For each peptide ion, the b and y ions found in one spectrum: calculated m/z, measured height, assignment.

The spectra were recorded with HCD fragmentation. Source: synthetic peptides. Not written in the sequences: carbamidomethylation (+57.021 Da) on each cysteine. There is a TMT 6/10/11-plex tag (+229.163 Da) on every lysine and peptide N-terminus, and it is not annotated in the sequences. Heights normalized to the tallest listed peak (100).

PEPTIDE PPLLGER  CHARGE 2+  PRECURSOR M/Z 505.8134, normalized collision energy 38
1) 175.119 (100) <y1>
2) 304.162 (3) <y2>
3) 327.223 (6) <b1>
4) 342.706 (1) <y6++>
5) 361.183 (7) <y3>
6) 424.276 (1) <b2>
7) 474.267 (7) <y4>
8) 537.360 (45) <b3>
9) 587.351 (3) <y5>
10) 650.444 (24) <b4>
11) 684.404 (37) <y6>
12) 707.465 (18) <b5>
13) 836.508 (26) <b6>

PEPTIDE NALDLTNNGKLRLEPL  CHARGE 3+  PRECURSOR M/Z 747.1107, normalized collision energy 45
1) 132.102 (5) <y1>
2) 229.155 (44) <y2>
3) 344.213 (53) <b1>
4) 415.250 (47) <b2>
5) 528.334 (23) <b3>
6) 627.382 (6) <y5>
7) 643.361 (100) <b4>
8) 691.919 (2) <y10++>
9) 740.466 (5) <y6>
10) 742.443 (3) <y11++>
11) 750.433 (2) <b10++>
12) 756.445 (13) <b5>
13) 798.985 (3) <y12++>
14) 806.975 (3) <b11++>
15) 857.493 (7) <b6>
16) 971.536 (3) <b7>
17) 1085.579 (2) <b8>
18) 1142.600 (2) <b9>
19) 1154.746 (3) <y8>
20) 1268.789 (2) <y9>
21) 1483.879 (4) <y11>

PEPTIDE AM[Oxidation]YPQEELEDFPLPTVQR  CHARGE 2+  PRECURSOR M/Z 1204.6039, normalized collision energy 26
1) 175.119 (10) <y1>
2) 303.178 (5) <y2>
3) 402.246 (4) <y3>
4) 448.243 (12) <b2>
5) 600.346 (25) <y5>
6) 611.306 (29) <b3>
7) 810.483 (20) <y7>
8) 836.417 (4) <b5>
9) 899.455 (2) <y15++>
10) 957.552 (100) <y8>
11) 1072.579 (9) <y9>
12) 1094.503 (5) <b7>
13) 1201.621 (4) <y10>
14) 1207.587 (4) <b8>
15) 1314.705 (5) <y11>
16) 1336.629 (4) <b9>
17) 1443.748 (3) <y12>
18) 1451.656 (30) <b10>
19) 1572.790 (2) <y13>
20) 1598.725 (4) <b11>
21) 1797.902 (5) <y15>

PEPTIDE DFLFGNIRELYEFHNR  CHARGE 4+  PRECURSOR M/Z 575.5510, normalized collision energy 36
1) 175.119 (21) <y1>
2) 213.614 (44) <y3++>
3) 287.148 (30) <y4++>
4) 289.162 (39) <y2>
5) 345.197 (36) <b1>
6) 351.670 (3) <y5++>
7) 426.221 (69) <y3>
8) 433.201 (3) <y6++>
9) 489.743 (1) <y7++>
10) 492.266 (100) <b2>
11) 516.595 (1) <y12+++>
12) 554.265 (1) <y8++>
13) 565.618 (3) <y13+++>
14) 573.289 (58) <y4>
15) 596.837 (10) <b8++>
16) 605.350 (90) <b3>
17) 632.315 (5) <y9++>
18) 661.359 (56) <b9++>
19) 688.857 (7) <y10++>
20) 702.332 (34) <y5>
21) 717.901 (65) <b10++>
22) 745.879 (15) <y11++>
23) 752.418 (9) <b4>
24) 774.389 (87) <y12++>
25) 799.432 (49) <b11++>
26) 809.440 (7) <b5>
27) 847.924 (62) <y13++>
28) 863.954 (77) <b12++>
29) 865.395 (13) <y6>
30) 904.466 (6) <y14++>
31) 923.482 (15) <b6>
32) 937.488 (13) <b13++>
33) 978.000 (3) <y15++>
34) 978.479 (8) <y7>
35) 1036.567 (2) <b7>
36) 1107.522 (6) <y8>

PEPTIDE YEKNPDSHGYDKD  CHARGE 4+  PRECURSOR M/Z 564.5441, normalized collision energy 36
1) 393.234 (2) <b1>
2) 440.271 (5) <b3++>
3) 477.254 (9) <b8+++>
4) 482.240 (10) <y6++>
5) 491.303 (21) <y2>
6) 496.261 (15) <b9+++>
7) 497.292 (16) <b4++>
8) 522.276 (2) <b2>
9) 525.756 (23) <y7++>
10) 550.616 (2) <b10+++>
11) 583.270 (1) <y8++>
12) 588.958 (8) <b11+++>
13) 603.332 (100) <b6++>
14) 606.330 (19) <y3>
15) 631.796 (2) <y9++>
16) 646.848 (50) <b7++>
17) 715.377 (4) <b8++>
18) 743.888 (2) <b9++>
19) 769.393 (14) <y4>
20) 825.420 (2) <b10++>
21) 826.414 (41) <y5>
22) 963.473 (1) <y6>

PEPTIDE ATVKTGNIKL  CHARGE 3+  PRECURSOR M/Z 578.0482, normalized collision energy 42
1) 301.207 (73) <b1>
2) 402.255 (68) <b2>
3) 429.794 (26) <b4++>
4) 480.318 (15) <b5++>
5) 489.360 (71) <y2>
6) 501.323 (41) <b3>
7) 508.829 (13) <b6++>
8) 565.850 (100) <b7++>
9) 602.444 (25) <y3>
10) 616.411 (23) <y7++>
11) 622.392 (30) <b8++>
12) 665.945 (14) <y8++>
13) 716.487 (50) <y4>
14) 773.508 (45) <y5>
15) 858.581 (4) <b4>
16) 874.556 (41) <y6>
17) 1130.693 (13) <b7>
18) 1231.814 (5) <y7>
19) 1243.777 (4) <b8>

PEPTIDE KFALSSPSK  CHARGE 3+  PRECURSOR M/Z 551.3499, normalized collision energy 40
1) 280.684 (21) <y3++>
2) 294.218 (25) <b1++>
3) 367.752 (44) <b2++>
4) 376.276 (84) <y1>
5) 403.270 (100) <b3++>
6) 459.812 (43) <b4++>
7) 463.308 (47) <y2>
8) 503.328 (51) <b5++>
9) 546.845 (23) <b6++>
10) 560.361 (93) <y3>
11) 587.428 (15) <b1>
12) 638.887 (3) <b8++>
13) 647.393 (43) <y4>
14) 734.425 (50) <y5>
15) 805.534 (20) <b3>
16) 847.509 (23) <y6>
17) 1005.650 (13) <b5>
18) 1065.614 (14) <y8>
19) 1092.682 (10) <b6>
20) 1276.767 (2) <b8>

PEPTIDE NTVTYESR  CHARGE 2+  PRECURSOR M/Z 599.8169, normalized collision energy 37
1) 175.119 (62) <y1>
2) 262.151 (100) <y2>
3) 344.213 (24) <b1>
4) 445.261 (24) <b2>
5) 544.329 (26) <b3>
6) 554.257 (6) <y4>
7) 645.377 (48) <b4>
8) 655.305 (17) <y5>
9) 754.373 (7) <y6>
10) 808.440 (21) <b5>
11) 855.421 (13) <y7>
12) 937.483 (35) <b6>
13) 1024.515 (14) <b7>

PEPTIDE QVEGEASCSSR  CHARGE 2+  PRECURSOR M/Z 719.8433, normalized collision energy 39
1) 175.119 (44) <y1>
2) 262.151 (7) <y2>
3) 349.183 (7) <y3>
4) 358.229 (100) <b1>
5) 457.297 (40) <b2>
6) 509.214 (6) <y4>
7) 586.340 (38) <b3>
8) 596.246 (10) <y5>
9) 643.361 (7) <b4>
10) 667.283 (39) <y6>
11) 772.404 (53) <b5>
12) 796.325 (7) <y7>
13) 843.441 (29) <b6>
14) 853.347 (52) <y8>
15) 930.473 (21) <b7>
16) 982.389 (32) <y9>
17) 1081.458 (39) <y10>
18) 1090.504 (8) <b8>
19) 1264.568 (16) <b10>

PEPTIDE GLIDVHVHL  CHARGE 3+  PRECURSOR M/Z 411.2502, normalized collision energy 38
1) 132.102 (17) <y1>
2) 253.148 (20) <y4++>
3) 269.161 (60) <y2>
4) 287.192 (49) <b1>
5) 302.682 (5) <y5++>
6) 368.229 (12) <y3>
7) 400.276 (100) <b2>
8) 432.761 (8) <b6++>
9) 505.288 (9) <y4>
10) 513.360 (20) <b3>
11) 604.357 (1) <y5>
12) 628.387 (92) <b4>
13) 719.383 (2) <y6>
14) 727.455 (27) <b5>
15) 864.514 (5) <b6>

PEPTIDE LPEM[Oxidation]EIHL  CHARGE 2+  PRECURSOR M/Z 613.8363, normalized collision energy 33
1) 269.161 (100) <y2>
2) 343.254 (34) <b1>
3) 382.245 (10) <y3>
4) 440.307 (1) <b2>
5) 511.287 (2) <y4>
6) 548.289 (28) <b7++>
7) 569.350 (12) <b3>
8) 658.323 (1) <y5>
9) 716.385 (5) <b4>
10) 845.428 (32) <b5>
11) 884.418 (5) <y7>
12) 958.512 (29) <b6>

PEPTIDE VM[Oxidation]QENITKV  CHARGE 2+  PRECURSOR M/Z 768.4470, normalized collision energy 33
1) 329.239 (100) <b1>
2) 475.344 (41) <y2>
3) 476.274 (15) <b2>
4) 576.392 (50) <y3>
5) 604.333 (12) <b3>
6) 689.476 (16) <y4>
7) 709.908 (55) <b8++>
8) 733.375 (16) <b4>
9) 803.519 (31) <y5>
10) 847.418 (9) <b5>
11) 932.561 (21) <y6>
12) 960.502 (9) <b6>
13) 1060.620 (16) <y7>
14) 1207.655 (13) <y8>